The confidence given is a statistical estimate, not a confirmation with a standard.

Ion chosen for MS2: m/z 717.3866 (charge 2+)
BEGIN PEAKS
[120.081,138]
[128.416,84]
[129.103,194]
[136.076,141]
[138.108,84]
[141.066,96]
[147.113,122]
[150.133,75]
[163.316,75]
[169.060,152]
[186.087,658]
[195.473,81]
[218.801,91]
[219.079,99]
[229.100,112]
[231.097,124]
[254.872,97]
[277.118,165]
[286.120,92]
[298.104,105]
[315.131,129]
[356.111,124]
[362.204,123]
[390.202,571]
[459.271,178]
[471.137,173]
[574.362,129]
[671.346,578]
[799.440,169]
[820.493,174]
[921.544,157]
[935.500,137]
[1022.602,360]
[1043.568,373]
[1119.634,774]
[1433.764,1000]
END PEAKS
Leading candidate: ANEPTTFVLNLSK (confidence 99%)
Modified residues: none
Molecular formula: C64H104N16O21
Theoretical neutral mass: 1432.7562 Da
Precursor error: +1.7 ppm
Share of listed intensity explained: 52%
Cleavages seen: 7 of 12
Source protein: Dolichyl-diphosphooligosaccharide--protein glycosyltransferase subunit 2 (LOC113496346, A0A7E5VSK8)
Location: 322-334
Protein's organism: Trichoplusia ni
Labelled peaks: 120.081 = immonium F, 129.103 = y1-H2O, 147.113 = y1, 169.060 = b2-NH3, 186.087 = b2, 298.104 = b3-NH3, 315.131 = b3, 574.362 = y5, 820.493 = y7, 921.544 = y8, 1022.602 = y9, 1119.634 = y10, 1433.764 = p

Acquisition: Species in the dataset: Spodoptera frugiperda and Trichoplusia ni. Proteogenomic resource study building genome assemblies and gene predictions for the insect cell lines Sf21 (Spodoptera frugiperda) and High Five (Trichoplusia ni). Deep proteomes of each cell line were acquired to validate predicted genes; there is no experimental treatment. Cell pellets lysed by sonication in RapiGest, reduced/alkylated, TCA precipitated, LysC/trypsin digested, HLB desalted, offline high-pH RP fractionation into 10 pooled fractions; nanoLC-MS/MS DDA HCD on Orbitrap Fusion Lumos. Experimental condition: strain: High Five; material: cells; extract: tryptic peptides, high pH reversed-phase prefractionated; method: MaxQuant Andromeda peak list, HCD FTMS. enzyme=trypsin. Multiply charged fragments may be listed at their singly charged m/z, since the data were charge-deconvoluted.